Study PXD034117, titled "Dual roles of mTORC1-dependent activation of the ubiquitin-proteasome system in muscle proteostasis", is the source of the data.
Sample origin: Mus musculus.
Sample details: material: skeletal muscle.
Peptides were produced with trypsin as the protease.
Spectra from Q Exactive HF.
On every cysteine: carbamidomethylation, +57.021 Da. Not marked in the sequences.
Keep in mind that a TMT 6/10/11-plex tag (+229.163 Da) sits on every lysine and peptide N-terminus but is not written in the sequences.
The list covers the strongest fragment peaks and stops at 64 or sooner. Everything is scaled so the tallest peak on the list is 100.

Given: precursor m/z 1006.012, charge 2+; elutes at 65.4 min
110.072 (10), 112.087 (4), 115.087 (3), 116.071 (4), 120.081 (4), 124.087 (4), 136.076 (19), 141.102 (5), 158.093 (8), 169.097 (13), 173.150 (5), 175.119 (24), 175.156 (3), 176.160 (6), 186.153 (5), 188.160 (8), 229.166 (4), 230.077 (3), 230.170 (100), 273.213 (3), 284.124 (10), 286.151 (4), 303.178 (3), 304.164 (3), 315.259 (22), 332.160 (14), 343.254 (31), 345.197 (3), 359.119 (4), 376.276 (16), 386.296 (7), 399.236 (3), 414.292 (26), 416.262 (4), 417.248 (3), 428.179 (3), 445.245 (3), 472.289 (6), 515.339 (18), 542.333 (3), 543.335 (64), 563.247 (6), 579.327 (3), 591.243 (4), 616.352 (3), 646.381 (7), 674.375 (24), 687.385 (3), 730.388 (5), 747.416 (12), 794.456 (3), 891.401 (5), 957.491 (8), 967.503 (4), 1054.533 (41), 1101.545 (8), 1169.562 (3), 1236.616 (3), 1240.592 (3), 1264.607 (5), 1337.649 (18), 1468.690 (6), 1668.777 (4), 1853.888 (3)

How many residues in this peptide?
Length: 17 residues.

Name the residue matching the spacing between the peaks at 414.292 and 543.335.
The gap equals 129.043 and corresponds to glutamate (E), which has a residue mass of 129.043.

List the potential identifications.
LAEMPADSGYPAYLGAR (confidence 99%)

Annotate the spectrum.
tag ion	230.170
b3	543.335
y10	1054.533
b1	343.254
b2	414.292
b4	674.375
y1	175.119
a1	315.259
imm. Y	136.076
a3	515.339
y13	1337.649
int YPA	332.160
int PA	169.097
y7	747.416
int PAD	284.124
b9	1101.545
b7	957.491
y1-NH3	158.093
a2	386.296
a4	646.381
y14	1468.690
y7-NH3	730.388
b10	1264.607
int PA-CO	141.102
y4	416.262
y3-NH3	286.151
y9	967.503
int PADSGY	591.243
y16	1668.777
imm. R-NH3	112.087
y3	303.178
y11	1169.562
int PAYL	445.245
y4-NH3	399.236
a10	1236.616
int PADSG	428.179
y5	579.327
y12	1240.592

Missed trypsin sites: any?
Missed sites: 0.

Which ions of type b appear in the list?
b1, b2, b3, b4, b7, b9 and b10.